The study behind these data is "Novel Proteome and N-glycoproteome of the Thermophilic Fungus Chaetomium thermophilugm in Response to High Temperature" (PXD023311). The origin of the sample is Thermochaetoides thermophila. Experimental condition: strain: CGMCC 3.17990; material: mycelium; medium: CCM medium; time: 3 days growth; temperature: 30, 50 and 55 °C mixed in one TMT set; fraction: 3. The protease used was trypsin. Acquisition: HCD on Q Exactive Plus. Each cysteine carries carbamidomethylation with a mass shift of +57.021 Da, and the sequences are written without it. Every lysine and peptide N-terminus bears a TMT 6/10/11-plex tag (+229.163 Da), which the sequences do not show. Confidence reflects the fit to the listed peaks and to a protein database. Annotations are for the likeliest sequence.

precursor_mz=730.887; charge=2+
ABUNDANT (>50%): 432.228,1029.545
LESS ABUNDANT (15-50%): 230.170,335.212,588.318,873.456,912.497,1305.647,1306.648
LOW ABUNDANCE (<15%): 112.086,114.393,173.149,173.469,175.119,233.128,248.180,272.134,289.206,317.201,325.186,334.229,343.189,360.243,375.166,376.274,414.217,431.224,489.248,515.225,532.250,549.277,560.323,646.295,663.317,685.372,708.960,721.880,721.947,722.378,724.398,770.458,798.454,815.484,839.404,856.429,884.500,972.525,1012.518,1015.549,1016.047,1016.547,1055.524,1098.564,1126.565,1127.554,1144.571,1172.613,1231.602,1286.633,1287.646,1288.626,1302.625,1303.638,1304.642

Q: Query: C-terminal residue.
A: Arginine [R].

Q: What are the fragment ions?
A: y1 at 175.119; y4 at 549.277; y5 at 663.317; y7 at 873.456; y8 at 972.525; y9 at 1029.545; y10 at 1144.571; b1 at 317.201; b2 at 432.228; b3 at 489.248; b4 at 588.318; b5 at 685.372; b6 at 798.454; b7 at 912.497; b9 at 1172.613; y2-17 at 272.134; y4-17 at 532.250; y5-17 at 646.295; y7-17 at 856.429; y9-17 at 1012.518; y10-17 at 1127.554; b2-18 at 414.217; a1 at 289.206; a4 at 560.323; a6 at 770.458; a7 at 884.500; p-18^2+ at 721.880; p-17^2+ at 722.378; int. PLN at 325.186; int. NPY at 375.166; imm. R-17 at 112.086; whole tag at 230.170

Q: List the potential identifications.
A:
1) SN[Deamidated]GVPLNPYNR (confidence 99%)

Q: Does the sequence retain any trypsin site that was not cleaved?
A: None were missed.

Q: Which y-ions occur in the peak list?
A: y1, y4, y5, y7, y8, y9 and y10.